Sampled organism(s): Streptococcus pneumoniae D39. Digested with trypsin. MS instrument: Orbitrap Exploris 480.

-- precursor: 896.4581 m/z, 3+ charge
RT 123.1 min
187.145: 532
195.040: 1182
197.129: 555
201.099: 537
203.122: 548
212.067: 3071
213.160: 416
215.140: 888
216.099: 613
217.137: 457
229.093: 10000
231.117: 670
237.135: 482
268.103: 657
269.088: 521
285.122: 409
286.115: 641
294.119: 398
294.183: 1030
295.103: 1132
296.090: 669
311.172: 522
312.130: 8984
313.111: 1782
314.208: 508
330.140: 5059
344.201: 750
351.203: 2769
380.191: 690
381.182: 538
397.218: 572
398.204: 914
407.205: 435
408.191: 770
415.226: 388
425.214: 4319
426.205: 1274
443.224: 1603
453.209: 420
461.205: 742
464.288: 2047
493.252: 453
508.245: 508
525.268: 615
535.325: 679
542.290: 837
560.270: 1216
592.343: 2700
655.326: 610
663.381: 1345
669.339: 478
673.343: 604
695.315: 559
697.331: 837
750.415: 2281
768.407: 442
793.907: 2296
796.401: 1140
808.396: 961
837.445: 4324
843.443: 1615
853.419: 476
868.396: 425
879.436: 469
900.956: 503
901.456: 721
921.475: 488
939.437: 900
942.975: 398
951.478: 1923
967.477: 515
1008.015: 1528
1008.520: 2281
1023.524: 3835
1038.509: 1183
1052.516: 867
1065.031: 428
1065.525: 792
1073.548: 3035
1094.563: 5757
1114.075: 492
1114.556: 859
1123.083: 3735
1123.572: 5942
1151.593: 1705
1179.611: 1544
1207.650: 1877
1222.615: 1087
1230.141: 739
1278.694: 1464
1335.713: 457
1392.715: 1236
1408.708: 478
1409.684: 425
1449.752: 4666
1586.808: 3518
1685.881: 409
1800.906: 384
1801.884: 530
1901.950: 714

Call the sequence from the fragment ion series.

Precursor: m/z 896.4581; charge: 3+; neutral mass: 2686.352 Da.

y-ion ladder, read starting at the C-terminus, from H2O plus a proton (19.018):
y2 294.183: +275.165 = a gap that could be F + K
y3 351.203: +57.020 = G
y4 464.288: +113.085 = L/I
y5 535.325: +71.037 = A
y6 592.343: +57.018 = G
y7 663.381: +71.038 = A
y8 750.415: +87.034 = S
y9 837.445: +87.030 = S
y10 1023.524: +186.079 = W
y11 1094.563: +71.039 = A
y12 1207.650: +113.087 = L/I
y13 1278.694: +71.044 = A
y15 1449.752: +171.058 = a gap that could be G + N
y16 1586.808: +137.056 = H
y17 1685.881: +99.073 = V
y18 1800.906: +115.025 = D
y19 1901.950: +101.044 = T
Whole peptide (MH+) minus the last y ion: 785.41 = a stretch that the mass alone does not identify

b series (read from the N-terminus; start 1.007, a proton):
b2 229.093: +228.086 = a gap that could be M + P, or N + N
b3 330.140: +101.047 = T
b4 443.224: +113.084 = L/I
b5 542.290: +99.066 = V
b6 673.343: +131.053 = M
b? 1409.684: +736.341 = a stretch that the mass alone does not identify

Across the two ladders, b 673.343 to the complement of y 1901.950: 113.07 = L/I

Partial sequence: {228.086}TLVMLTDVH{171.058}ALAWSSAGALG{275.165}. Read L as L or I.

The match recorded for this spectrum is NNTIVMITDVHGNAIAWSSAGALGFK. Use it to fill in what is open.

The gap of 228.086 is NN, calculated 228.086.
The gap of 171.058 is GN, calculated 171.064.
The gap of 275.165 is FK, calculated 275.163.
Calculated mass 2686.354 Da; observed 2686.352 Da.

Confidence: high
Marked peaks: y2 at 294.183 | y3 at 351.203 | y4 at 464.288 | y5 at 535.325 | y6 at 592.343 | y7 at 663.381 | y8 at 750.415 | y9 at 837.445 | y10 at 1023.524 | y11 at 1094.563 | y12 at 1207.650 | y13 at 1278.694 | y14 at 1392.715 | y15 at 1449.752 | y16 at 1586.808 | y16 2+ at 793.907 | y17 at 1685.881 | y17 2+ at 843.443 | y18 at 1800.906 | y18 2+ at 900.956 | y19 at 1901.950 | y19 2+ at 951.478 | y20 2+ at 1008.015 | y21 2+ at 1073.548 | y22 2+ at 1123.083 | y23 2+ at 1179.611 | y24 2+ at 1230.141 | b2 at 229.093 | b3 at 330.140 | b4 at 443.224 | b5 at 542.290 | b6 at 673.343 | b13 at 1409.684 | y19-NH3 2+ at 942.975 | y21-NH3 2+ at 1065.031 | y22-H2O 2+ at 1114.075 | y22-NH3 2+ at 1114.556 | b2-NH3 at 212.067 | b3-H2O at 312.130 | b3-NH3 at 313.111 | b4-H2O at 425.214 | b4-NH3 at 426.205 | b5-NH3 at 525.268 | b6-H2O at 655.326 | b7-H2O at 768.407 | a2 at 201.099 | internal TI-CO at 187.145 | internal TI-H2O at 197.129 | internal VM-CO at 203.122 | internal IV at 213.160 | internal TI at 215.140 | internal NT at 216.099 | internal VM at 231.117 | internal VH at 237.135 | internal TIV at 314.208 | internal IVM at 344.201 | internal TDVH at 453.209 | internal MITD at 461.205 | y18 2+ M+1 at 901.456 | y20 2+ M+1 at 1008.520 | y21-NH3 2+ M+1 at 1065.525